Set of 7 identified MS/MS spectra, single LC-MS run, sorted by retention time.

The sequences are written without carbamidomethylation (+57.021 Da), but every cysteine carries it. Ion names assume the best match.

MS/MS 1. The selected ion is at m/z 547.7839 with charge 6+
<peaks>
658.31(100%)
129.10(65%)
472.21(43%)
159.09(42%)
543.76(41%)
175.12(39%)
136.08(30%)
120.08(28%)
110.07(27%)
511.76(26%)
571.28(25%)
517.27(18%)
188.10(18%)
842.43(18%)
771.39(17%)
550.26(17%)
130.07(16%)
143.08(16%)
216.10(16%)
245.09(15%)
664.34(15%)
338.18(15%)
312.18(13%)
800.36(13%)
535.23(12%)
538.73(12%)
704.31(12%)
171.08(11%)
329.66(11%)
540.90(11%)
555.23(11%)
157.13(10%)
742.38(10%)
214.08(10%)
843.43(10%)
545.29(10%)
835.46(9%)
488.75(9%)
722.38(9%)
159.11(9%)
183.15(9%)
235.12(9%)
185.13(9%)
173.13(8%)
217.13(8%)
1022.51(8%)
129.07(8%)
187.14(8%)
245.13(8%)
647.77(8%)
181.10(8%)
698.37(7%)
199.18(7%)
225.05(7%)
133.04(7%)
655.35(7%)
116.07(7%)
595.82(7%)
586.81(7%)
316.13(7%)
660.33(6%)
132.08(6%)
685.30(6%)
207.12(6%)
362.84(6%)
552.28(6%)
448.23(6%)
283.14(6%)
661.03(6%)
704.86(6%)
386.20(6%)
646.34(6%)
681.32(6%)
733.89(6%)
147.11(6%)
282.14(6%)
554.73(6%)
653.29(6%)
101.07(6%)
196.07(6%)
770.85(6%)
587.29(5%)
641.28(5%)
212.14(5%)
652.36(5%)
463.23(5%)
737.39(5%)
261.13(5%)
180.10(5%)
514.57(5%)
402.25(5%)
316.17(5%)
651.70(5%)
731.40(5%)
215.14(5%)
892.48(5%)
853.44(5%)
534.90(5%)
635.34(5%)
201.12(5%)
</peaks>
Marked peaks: y1 (175.12), y2 (312.18), y3 (472.21), y4 (571.28), y5 (658.31), y5++ (329.66), y6 (771.39), y6++ (386.20), y7 (842.43), y9++ (543.76), y9+++ (362.84), b2 (216.10), y5-NH3 (641.28), y9-CH4SO (1022.51), y9-CH4SO++ (511.76), b11-H2O++ (587.29), a2 (188.10), int. PM[Oxidation]A (316.13), imm. H (110.07), imm. C(cam) (133.04), imm. Y (136.08), imm. W (159.09)
Candidate: NTSSNRPLSPHLTIYKWSLPM[Oxidation]ALSVCHR (prob. 0.90)
Precursor error: -0.0 ppm | Source protein: Succinate dehydrogenase cytochrome b560 subunit, mitochondrial (Sdhc, Q9CZB0) | Observed mass: 3280.660 Da | Order not fixed by the main ion series: N1-T2, S3-L19, P20-M21

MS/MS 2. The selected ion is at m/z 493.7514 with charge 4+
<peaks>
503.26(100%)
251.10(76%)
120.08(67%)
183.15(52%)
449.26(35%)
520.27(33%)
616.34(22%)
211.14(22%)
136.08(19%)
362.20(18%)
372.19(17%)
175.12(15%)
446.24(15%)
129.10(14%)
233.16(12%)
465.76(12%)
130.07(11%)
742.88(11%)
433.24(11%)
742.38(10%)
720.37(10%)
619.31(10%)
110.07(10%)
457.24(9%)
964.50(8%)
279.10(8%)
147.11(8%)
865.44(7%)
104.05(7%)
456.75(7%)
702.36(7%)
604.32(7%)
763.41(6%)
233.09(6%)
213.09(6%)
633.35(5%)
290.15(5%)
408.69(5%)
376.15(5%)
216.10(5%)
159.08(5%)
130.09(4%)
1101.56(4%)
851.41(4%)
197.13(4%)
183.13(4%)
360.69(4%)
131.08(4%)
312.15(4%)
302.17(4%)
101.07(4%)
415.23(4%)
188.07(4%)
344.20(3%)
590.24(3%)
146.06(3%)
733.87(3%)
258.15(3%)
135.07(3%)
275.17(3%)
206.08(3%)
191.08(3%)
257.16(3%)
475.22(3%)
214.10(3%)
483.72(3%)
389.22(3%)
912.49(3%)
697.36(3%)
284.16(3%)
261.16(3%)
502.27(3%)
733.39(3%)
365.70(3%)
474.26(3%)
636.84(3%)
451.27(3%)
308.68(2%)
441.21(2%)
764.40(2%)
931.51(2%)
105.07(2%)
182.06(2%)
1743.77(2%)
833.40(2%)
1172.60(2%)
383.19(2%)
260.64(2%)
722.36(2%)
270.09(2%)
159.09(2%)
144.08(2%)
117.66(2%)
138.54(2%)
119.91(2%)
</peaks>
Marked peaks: y1 (147.11), y2 (275.17), y3 (362.20), y4 (433.24), y5 (520.27), y5++ (260.64), y6 (633.35), y7 (764.40), y8 (865.44), y9 (964.50), y10 (1101.56), y11 (1172.60), y14++ (742.38), b2 (279.10), b3 (376.15), y1-H2O (129.10), y1-NH3 (130.09), y2-H2O (257.16), y2-NH3 (258.15), y3-H2O (344.20), y4-H2O (415.23), y5-H2O (502.27), y14-H2O++ (733.39), y14-NH3++ (733.87), a2 (251.10), int. PDV (312.15), int. PDVA (383.19), int. PDVAHV (619.31), imm. Q (101.07), imm. M (104.05), imm. H (110.07), imm. Y (136.08)
Candidate: DYPLPDVAHVTMLSASQK (prob. 0.99)
Precursor error: -0.3 ppm | Source protein: Cytochrome c oxidase subunit 4 isoform 1, mitochondrial (Cox4i1, P19783) | Observed mass: 1970.976 Da | Order not fixed by the main ion series: D1-Y2, P5-V7

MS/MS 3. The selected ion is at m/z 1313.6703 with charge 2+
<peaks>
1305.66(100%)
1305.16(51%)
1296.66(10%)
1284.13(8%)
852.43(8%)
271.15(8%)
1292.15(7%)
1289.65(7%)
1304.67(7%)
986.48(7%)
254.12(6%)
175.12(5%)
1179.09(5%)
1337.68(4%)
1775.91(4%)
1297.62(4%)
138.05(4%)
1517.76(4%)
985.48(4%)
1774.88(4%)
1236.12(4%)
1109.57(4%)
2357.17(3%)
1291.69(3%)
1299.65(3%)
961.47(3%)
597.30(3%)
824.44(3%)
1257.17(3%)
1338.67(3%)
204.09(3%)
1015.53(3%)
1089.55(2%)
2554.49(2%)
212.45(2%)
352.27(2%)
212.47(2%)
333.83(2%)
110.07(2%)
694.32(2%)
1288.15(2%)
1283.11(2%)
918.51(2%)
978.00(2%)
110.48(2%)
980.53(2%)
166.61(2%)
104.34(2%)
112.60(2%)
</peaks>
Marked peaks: y1 (175.12), y5 (597.30), y7 (824.44), y8 (961.47), y10 (1089.55), y12 (1289.65), y14 (1517.76), y16 (1774.88), b2 (271.15), b8 (852.43), b9 (980.53), b10 (1109.57), b12 (1337.68), b19++ (1015.53), y6-NH3 (694.32), b2-NH3 (254.12), p-H2O++ (1304.67), p-NH3++ (1305.16), imm. H (110.07), p-NH3++ M+1 (1305.66)
Candidate: NRPGNALEKEVESIGAHLNAYSTR (prob. 0.90)
Precursor error: +0.0 ppm | Source protein: Cytochrome b-c1 complex subunit 1, mitochondrial (Uqcrc1, Q9CZ13) | Observed mass: 2625.326 Da | Order not fixed by the main ion series: N1-R2, P3-E8, V11-E12, S13-I14, G15-A16, L18-N19, A20-T23

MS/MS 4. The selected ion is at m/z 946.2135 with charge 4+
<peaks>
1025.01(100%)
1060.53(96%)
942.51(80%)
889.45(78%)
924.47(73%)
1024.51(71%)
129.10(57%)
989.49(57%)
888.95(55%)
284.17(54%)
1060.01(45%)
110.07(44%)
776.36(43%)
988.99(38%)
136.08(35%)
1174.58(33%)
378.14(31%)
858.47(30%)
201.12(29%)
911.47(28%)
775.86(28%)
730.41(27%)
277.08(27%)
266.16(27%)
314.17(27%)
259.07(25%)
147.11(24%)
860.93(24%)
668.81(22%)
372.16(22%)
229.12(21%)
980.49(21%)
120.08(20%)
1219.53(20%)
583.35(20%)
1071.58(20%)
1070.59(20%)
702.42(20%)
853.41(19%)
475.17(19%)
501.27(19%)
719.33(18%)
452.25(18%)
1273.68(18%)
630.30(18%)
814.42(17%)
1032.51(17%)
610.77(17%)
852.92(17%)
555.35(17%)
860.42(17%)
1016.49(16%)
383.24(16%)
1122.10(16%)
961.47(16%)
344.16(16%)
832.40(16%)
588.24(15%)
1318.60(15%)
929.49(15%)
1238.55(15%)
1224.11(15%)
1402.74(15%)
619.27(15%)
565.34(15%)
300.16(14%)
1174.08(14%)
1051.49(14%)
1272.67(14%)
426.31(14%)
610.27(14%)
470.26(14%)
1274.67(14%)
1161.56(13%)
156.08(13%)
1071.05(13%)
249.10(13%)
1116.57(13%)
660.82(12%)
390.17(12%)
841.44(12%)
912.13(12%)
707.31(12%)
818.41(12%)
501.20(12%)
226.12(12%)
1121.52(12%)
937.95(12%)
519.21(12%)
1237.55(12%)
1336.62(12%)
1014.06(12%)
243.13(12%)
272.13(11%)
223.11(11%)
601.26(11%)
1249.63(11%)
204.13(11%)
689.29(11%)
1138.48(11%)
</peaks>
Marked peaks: y1 (147.11), y2 (284.17), y3 (383.24), y8 (942.51), y9 (1070.59), y11 (1272.67), y15++ (860.42), y16++ (888.95), y17++ (924.47), y18++ (988.99), y19++ (1024.51), y20++ (1060.01), y21++ (1116.57), y22++ (1174.08), b2 (277.08), b3 (390.17), b4 (519.21), b10 (1138.48), b11 (1237.55), b11++ (619.27), b12 (1336.62), b12++ (668.81), b14++ (775.86), b15++ (832.40), y1-H2O (129.10), y2-H2O (266.16), y18-NH3++ (980.49), b2-H2O (259.07), b3-H2O (372.16), b4-H2O (501.20), b5-H2O (588.24), b11-H2O (1219.53), b11-H2O++ (610.27), b11-NH3++ (610.77), b12-H2O (1318.60), b21-H2O++ (1051.49), int. DL-CO (201.12), int. DL (229.12), int. IE (243.13), int. AAE (272.13), int. DLA (300.16), int. VVD (314.17), imm. H (110.07), imm. F (120.08), imm. Y (136.08), b14++ M+1 (776.36), y16++ M+1 (889.45), y18++ M+1 (989.49), y19++ M+1 (1025.01), y22++ M+1 (1174.58), b11 M+1 (1238.55), y11 M+1 (1273.68)
Candidate: EM[Oxidation]IESMKEGSVVVDLAAEAGGNFETTKPGELYVHK (prob. 0.99)
Precursor error: +0.6 ppm | Source protein: NAD(P) transhydrogenase, mitochondrial (Nnt, Q61941) | Observed mass: 3780.825 Da | Order not fixed by the main ion series: E1-M2, S5-S10, G21-E24, P28-Y32

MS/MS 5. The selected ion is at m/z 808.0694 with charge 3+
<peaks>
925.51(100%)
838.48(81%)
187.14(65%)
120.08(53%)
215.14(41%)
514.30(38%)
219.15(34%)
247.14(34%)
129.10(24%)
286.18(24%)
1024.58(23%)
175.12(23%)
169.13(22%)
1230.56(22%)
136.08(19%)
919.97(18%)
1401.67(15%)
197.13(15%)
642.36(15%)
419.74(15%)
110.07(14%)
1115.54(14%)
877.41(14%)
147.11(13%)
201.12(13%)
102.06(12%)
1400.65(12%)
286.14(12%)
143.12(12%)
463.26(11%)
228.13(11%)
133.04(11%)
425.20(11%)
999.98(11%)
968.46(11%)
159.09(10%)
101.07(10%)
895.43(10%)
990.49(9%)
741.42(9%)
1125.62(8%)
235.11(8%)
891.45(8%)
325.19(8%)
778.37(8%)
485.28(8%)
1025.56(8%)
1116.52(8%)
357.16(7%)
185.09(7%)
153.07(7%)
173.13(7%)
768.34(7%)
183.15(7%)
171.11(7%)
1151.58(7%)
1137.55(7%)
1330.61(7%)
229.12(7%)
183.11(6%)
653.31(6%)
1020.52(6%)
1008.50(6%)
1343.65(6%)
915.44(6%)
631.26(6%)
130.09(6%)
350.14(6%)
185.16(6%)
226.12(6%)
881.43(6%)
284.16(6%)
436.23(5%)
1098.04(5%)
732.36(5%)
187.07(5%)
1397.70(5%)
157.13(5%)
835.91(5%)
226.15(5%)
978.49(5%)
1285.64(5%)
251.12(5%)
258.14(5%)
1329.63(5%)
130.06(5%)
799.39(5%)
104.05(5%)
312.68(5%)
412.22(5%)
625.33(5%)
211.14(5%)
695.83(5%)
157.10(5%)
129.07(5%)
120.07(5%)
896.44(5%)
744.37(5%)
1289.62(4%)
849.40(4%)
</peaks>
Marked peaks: y1 (175.12), y4 (514.30), y5 (642.36), y6 (741.42), y7 (838.48), y7++ (419.74), y8 (925.51), y8++ (463.26), y9 (1024.58), y10 (1125.62), y11 (1285.64), b2 (247.14), b8 (895.43), b9 (1008.50), b10 (1137.55), y5-NH3 (625.33), y5-H2O++ (312.68), y12-NH3 (1397.70), b8-H2O (877.41), b9-H2O (990.49), a2 (219.15), int. VG-CO (129.10), int. VG (157.10), int. PV-CO (169.13), int. TV-CO (173.13), int. TV-H2O (183.11), int. PL-CO (183.15), int. SP (185.09), int. GE (187.07), int. TI-CO (187.14), int. PV (197.13), int. TV (201.12), int. PL (211.14), int. TI (215.14), int. QP (226.12), int. VQ (228.13), int. VSP (284.16), int. VGE (286.14), int. PVQ (325.19), int. SPVQ (412.22), imm. Q (101.07), imm. E (102.06), imm. F (120.08), imm. C(cam) (133.04)
Candidate: VFVGEDFTIECTVSPVQPLER (prob. 0.99)
Precursor error: -0.9 ppm | Source protein: Intercellular adhesion molecule 2 (Icam2, P35330) | Observed mass: 2421.186 Da | Order not fixed by the main ion series: V1-F2, V3-T8, P18-E20

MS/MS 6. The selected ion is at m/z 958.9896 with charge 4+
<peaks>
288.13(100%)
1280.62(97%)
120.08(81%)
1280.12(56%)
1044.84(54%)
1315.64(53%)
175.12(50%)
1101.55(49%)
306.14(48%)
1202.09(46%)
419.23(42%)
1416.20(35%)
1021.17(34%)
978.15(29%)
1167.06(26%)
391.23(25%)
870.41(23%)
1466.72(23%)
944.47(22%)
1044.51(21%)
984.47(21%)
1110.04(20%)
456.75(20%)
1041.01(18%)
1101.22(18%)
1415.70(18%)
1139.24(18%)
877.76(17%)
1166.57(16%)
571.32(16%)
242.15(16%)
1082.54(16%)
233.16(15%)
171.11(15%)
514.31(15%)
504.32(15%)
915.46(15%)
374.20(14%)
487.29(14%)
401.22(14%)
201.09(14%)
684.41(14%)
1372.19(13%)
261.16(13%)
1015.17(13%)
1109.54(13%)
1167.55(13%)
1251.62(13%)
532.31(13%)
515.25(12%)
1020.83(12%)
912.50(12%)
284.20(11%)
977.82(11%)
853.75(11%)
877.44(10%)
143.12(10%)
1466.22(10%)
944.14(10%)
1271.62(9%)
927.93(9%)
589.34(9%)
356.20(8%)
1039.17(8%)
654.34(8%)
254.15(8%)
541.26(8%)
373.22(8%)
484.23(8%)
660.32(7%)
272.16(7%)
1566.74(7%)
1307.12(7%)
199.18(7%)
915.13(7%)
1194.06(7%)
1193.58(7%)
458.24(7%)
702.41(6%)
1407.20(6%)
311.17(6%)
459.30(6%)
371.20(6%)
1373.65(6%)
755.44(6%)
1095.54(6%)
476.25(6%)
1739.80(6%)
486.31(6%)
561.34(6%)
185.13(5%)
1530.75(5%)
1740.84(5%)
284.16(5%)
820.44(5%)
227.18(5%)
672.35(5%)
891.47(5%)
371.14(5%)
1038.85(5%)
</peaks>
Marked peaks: y1 (175.12), y7 (912.50), y7++ (456.75), y10++ (660.32), y13 (1739.80), y13++ (870.41), y14++ (927.93), y15++ (984.47), y16++ (1041.01), y17++ (1109.54), y18++ (1166.57), y19++ (1202.09), y20++ (1251.62), y21++ (1280.12), y21+++ (853.75), y22++ (1315.64), y22+++ (877.44), y23++ (1372.19), y23+++ (915.13), y24++ (1415.70), y24+++ (944.14), y25++ (1466.22), y25+++ (977.82), y26++ (1530.75), y26+++ (1020.83), y27+++ (1044.51), y29+++ (1101.22), b3 (306.14), b4 (419.23), b5 (532.31), b6 (589.34), b7 (702.41), b31+++ (1139.24), y19-NH3++ (1193.58), y21-NH3++ (1271.62), y22-NH3++ (1307.12), y24-NH3++ (1407.20), b3-H2O (288.13), b4-H2O (401.22), b5-H2O (514.31), b6-H2O (571.32), b7-H2O (684.41), b8-H2O (755.44), a4 (391.23), a5 (504.32), a6 (561.34), int. LG-CO (143.12), int. LG (171.11), int. LA (185.13), int. LL-CO (199.18), int. AE (201.09), int. LL (227.18), int. FL-CO (233.16), int. QI (242.15), int. SLA-H2O (254.15), int. FL (261.16), int. SLA (272.16), int. LLG (284.20), imm. F (120.08), y23+++ M+1 (915.46), y24+++ M+1 (944.47), y25+++ M+1 (978.15), y26+++ M+1 (1021.17), y27+++ M+1 (1044.84), y29+++ M+1 (1101.55), y17++ M+1 (1110.04), y18++ M+1 (1167.06), y21++ M+1 (1280.62), y24++ M+1 (1416.20), y25++ M+1 (1466.72)
Candidate: GTFLLGLAETSLAGVANHLLDCFIYEDQIRPQDR (prob. 0.99)
Precursor error: +1.0 ppm | Source protein: Band 3 anion transport protein (Slc4a1, P04919) | Observed mass: 3831.929 Da | Order not fixed by the main ion series: G1-F3, C22-I24, Y25-D27, Q28-P31, Q32-D33

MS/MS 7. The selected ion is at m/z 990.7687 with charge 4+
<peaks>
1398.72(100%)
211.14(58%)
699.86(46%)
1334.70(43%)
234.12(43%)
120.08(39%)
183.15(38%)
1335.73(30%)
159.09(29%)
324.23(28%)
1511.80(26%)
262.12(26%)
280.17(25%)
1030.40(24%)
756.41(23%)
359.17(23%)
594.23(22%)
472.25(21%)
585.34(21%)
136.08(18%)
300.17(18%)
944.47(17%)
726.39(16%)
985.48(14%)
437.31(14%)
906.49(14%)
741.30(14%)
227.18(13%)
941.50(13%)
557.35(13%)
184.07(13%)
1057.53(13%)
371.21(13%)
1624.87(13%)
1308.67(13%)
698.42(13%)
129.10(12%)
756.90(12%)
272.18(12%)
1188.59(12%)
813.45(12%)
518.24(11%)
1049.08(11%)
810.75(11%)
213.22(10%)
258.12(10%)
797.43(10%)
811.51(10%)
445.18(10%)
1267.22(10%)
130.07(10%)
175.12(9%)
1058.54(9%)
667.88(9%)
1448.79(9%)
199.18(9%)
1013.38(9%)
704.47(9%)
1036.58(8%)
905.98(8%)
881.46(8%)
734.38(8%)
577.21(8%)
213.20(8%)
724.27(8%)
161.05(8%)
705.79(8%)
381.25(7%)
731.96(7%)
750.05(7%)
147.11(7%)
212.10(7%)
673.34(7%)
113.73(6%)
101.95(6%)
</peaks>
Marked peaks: y1 (147.11), y6 (726.39), y7 (797.43), y8 (944.47), y9 (1057.53), y10 (1188.59), y12 (1398.72), y12++ (699.86), y13 (1511.80), y13++ (756.41), y14 (1624.87), y15++ (905.98), y16++ (941.50), b2 (262.12), b5 (594.23), b6 (741.30), b9 (1030.40), y1-H2O (129.10), b4-H2O (445.18), b5-NH3 (577.21), b6-NH3 (724.27), b9-NH3 (1013.38), a2 (234.12), int. PL-CO (183.15), int. LI-CO (199.18), int. PL (211.14), int. LI (227.18), int. AW (258.12), int. WL-CO (272.18), int. WL (300.17), int. PLI (324.23), int. TAW (359.17), int. AWL (371.21), int. PLII (437.31), int. LTAW (472.25), int. PLMLM[Oxidation]A (673.34), imm. F (120.08), imm. W (159.09), y15++ M+1 (906.49)
Candidate: NFSNMFSSDPLSTPLIILTAWLLPLMLM[Oxidation]ASQNHLK (prob. 0.85); NFSNMFSSDPLSTPLIILTAWLLPLM[Oxidation]LMASQNHLK (prob. 0.05)
Precursor error: +1.5 ppm | Observed mass: 3959.046 Da | Order not fixed by the main ion series: N1-F2, S3-M5, S7-D9, P10-T19, P24-L25, S30-L34

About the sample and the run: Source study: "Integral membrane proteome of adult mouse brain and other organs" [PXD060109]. Sample: Mus musculus. Membrane preparations extracted with 100 mM Na2CO3 pH 11, pellets solubilized in ComplexioLyte91, short SDS-PAGE, in-gel tryptic digestion; nanoLC C18 reversed-phase, LTQ Orbitrap XL (also Q Exactive HF-X), label-free quantification. The sample: genotype: wild type; material: heart; extract: integral membrane fraction (carbonate-extracted); time: adult. enzyme=trypsin.